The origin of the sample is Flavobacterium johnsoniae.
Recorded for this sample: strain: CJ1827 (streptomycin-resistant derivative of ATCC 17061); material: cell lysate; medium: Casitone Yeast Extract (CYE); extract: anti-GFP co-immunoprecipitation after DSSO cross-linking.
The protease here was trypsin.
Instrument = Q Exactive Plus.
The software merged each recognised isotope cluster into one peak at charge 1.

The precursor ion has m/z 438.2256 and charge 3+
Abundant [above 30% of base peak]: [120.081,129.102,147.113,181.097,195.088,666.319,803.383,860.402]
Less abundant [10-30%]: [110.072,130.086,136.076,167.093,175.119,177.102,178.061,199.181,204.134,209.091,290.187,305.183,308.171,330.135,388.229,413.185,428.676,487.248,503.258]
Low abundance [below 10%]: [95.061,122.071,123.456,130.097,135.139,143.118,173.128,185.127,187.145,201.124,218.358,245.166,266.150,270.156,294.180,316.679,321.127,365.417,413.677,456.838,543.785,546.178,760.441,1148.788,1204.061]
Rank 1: EPIIGHYDVNR (prob. 99%)
Elemental formula: C58H89N17O18
Theoretical neutral mass: 1311.6571 Da
Precursor error: -1.7 ppm
Matched intensity: 50%
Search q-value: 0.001
Protein: Peptidase family M1 (SAMN05444388_110118, A0A1M5SSI0)
Location: 397-407
Taxon: Flavobacterium johnsoniae
Measured neutral mass: 1311.655 Da
Residues whose order the peaks leave open: E1-P2, V9-N10
Annotation: Imm-H (110.07), Imm-Y (136.08), int GH-CO (167.09), y1 (175.12), int GH (195.09), b2-H2O (209.09), int IGH (308.17), y3 (388.23), y8++ (487.25), y4 (503.26), y9++ (543.79), y5 (666.32), y6 (803.38), y7 (860.40)